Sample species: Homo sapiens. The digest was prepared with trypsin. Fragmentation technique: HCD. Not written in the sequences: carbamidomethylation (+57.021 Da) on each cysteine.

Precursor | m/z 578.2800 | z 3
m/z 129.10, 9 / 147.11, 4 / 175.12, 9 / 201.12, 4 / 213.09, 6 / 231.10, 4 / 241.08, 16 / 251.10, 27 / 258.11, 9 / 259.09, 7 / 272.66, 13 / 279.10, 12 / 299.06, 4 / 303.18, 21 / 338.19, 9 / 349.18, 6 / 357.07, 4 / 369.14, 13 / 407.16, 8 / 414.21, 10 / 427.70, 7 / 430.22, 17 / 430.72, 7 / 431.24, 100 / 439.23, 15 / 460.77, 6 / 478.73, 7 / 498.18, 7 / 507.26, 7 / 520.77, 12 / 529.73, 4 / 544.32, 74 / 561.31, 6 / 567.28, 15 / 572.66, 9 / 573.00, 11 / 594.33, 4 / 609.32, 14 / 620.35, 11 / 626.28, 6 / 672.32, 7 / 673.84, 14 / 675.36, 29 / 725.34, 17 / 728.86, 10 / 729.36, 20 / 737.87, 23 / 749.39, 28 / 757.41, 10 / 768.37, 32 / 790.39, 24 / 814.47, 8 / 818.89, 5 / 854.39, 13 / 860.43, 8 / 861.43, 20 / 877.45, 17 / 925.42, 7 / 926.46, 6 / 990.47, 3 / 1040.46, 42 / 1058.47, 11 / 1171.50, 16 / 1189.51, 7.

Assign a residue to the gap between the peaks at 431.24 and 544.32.
The spacing comes out at 113.08. That corresponds to leucine or isoleucine (L/I), residue mass 113.08.

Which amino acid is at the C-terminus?
Arginine [R].

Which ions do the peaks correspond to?
y1 (175.12); y2 (303.18); y3 (431.24); y4 (544.32); y4++ (272.66); y5 (675.36); y5++ (338.19); y6 (790.39); y7 (861.43); y8 (990.47); y10++ (609.32); y11++ (673.84); y12++ (737.87); b2 (259.09); b9 (1058.47); b9++ (529.73); b10 (1189.51); y3-NH3 (414.21); y12-H2O++ (728.86); y12-NH3++ (729.36); b2-H2O (241.08); b3-H2O (369.14); b4-H2O (498.18); b5-H2O (626.28); b6-H2O (725.34); b7-H2O (854.39); b7-H2O++ (427.70); b8-H2O (925.42); b9-H2O (1040.46); b10-H2O (1171.50); a2 (231.10); internal EQ (258.11)

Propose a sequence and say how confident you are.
{"EEQEKVEADMIQQR": 0.99}

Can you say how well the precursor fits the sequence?
By calculation the m/z is 578.2772, which means an error of +4.8 ppm.

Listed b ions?
b2, b9 and b10.

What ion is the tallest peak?
Identity of m/z 431.24: y3 - the last 3 residues (QQR), charge 1+.

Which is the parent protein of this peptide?
Small ribosomal subunit protein uS5m (MRPS5, P82675), residues 163 to 176.